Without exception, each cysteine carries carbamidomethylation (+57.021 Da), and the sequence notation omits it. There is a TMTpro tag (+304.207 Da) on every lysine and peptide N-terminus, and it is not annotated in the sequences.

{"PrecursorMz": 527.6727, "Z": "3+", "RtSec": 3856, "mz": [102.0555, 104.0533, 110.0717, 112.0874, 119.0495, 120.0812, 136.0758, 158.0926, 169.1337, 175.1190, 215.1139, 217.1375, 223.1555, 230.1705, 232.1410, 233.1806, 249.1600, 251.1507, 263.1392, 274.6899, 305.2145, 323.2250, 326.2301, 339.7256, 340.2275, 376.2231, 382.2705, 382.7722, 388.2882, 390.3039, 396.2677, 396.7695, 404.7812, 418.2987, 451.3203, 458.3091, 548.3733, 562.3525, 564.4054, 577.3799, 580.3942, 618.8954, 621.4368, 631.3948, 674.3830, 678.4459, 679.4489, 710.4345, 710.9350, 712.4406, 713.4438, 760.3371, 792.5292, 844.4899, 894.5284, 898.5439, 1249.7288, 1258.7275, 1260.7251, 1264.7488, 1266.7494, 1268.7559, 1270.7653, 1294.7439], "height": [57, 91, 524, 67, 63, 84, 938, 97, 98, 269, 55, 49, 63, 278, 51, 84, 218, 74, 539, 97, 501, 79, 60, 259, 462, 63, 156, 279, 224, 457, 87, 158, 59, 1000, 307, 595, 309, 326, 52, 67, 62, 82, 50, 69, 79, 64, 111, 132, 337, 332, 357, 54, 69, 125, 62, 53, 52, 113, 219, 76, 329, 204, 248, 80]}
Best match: KAVTDLLGR (90%)
Chemical formula: C58[13C]14H127N15[15N]4O19
Calculated monoisotopic mass: 1579.9907 Da
Precursor mass error: +3.5 ppm
Matched intensity: 19%
Cleavages seen: 7 of 8
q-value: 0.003
From protein: Actin nucleation-promoting factor WASL (WASL, O00401)
Location: 132-140
Neutral mass: 1579.996 Da
Peak identities:
mz,ion
175.1190,y1+
232.1410,y2+
458.3091,y4+
674.3830,y6+
844.4899,y8+
404.7812,b2++
562.3525,b5++
618.8954,b6++
158.0926,y1-NH3+
215.1139,y2-NH3+
396.2677,b2-NH3++
112.0874,Imm-R-NH3
305.2145,cleaved tag

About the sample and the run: Recorded for this sample: organism: Homo sapiens; influenza A virus; strain: A549; material: cells; fraction: F13. The digestion used trypsin. Ions fragmented via HCD.